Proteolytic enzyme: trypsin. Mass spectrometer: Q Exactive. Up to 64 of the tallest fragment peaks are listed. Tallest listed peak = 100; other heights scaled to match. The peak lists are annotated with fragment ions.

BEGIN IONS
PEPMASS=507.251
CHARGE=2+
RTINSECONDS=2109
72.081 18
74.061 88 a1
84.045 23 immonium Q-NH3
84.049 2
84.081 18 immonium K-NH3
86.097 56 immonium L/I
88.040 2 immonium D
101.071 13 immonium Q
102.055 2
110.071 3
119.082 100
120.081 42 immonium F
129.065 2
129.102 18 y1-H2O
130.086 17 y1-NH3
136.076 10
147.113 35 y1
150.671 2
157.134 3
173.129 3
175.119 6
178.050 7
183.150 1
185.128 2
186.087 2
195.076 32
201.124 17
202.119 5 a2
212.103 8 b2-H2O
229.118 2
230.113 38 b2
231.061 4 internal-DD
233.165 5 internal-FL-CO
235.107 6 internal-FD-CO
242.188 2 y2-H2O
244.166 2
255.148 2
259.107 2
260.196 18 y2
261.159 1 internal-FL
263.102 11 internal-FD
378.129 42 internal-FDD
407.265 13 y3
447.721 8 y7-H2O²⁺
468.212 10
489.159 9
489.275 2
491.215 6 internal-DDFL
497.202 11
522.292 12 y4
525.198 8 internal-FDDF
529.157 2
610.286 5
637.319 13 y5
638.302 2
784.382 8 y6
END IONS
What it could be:
  TQFDDFLK (confidence 0.99)
Modified residues: none | Observed mass: 1012.487 Da